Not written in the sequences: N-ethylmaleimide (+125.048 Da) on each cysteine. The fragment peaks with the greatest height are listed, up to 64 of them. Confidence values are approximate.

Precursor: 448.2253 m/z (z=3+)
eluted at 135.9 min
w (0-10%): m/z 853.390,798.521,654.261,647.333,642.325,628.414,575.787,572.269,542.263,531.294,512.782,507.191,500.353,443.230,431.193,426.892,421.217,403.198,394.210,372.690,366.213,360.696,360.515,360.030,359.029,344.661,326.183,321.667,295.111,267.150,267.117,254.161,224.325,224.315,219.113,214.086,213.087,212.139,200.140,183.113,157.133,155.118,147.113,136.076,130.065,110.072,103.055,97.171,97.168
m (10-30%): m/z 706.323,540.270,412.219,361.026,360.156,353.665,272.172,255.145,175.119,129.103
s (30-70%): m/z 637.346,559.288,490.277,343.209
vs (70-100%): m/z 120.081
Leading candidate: KAPDFM[+15.9949]FFAPR
Reliability: 99%
Molecular formula: C64H91N15O15S
Monoisotopic mass: 1341.6540 Da
Precursor mass error: +0.1 ppm
Intensity explained: 76%
Bond coverage: 8 of 10
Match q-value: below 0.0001
Precursor neutral mass: 1341.654 Da
Order not shown by the fragments: K1-A2, P3-D4
Annotated peaks: 120.08: imm(F), 175.12: y1, 183.11: b2-NH3, 200.14: b2, 213.09: int. PD, 219.11: int. FA, 254.16: y2-H2O, 255.15: y2-NH3, 267.12: int. FM[+15.9949]-CO, 272.17: y2, 295.11: int. FM[+15.9949], 326.18: y3-NH3, 343.21: y3, 344.66: b6-H2O²⁺, 353.67: b6²⁺, 360.16: int. PDF, 394.21: b4-H2O, 412.22: b4, 426.89: parent-CH4SO³⁺, 431.19: int. APDF, 490.28: y4, 507.19: int. PDFM[+15.9949], 531.29: a5, 540.27: y9-CH4SO²⁺, 542.26: b5-NH3, 559.29: b5, 572.27: y9²⁺, 637.35: y5, 642.33: b6-CH4SO, 654.26: int. PDFM[+15.9949]F, 706.32: b6, 853.39: b7

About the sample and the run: Sampled organism(s): Drosophila melanogaster. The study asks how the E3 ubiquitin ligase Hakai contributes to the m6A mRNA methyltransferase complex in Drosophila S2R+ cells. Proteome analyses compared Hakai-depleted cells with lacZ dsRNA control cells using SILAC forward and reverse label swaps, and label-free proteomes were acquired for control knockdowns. The sample: strain: S2R+; material: cells; genotype: control knockdown (lacZ dsRNA). Proteolytic enzyme: trypsin. For these measurements the instrument was Q Exactive Plus and fragmentation was done by HCD.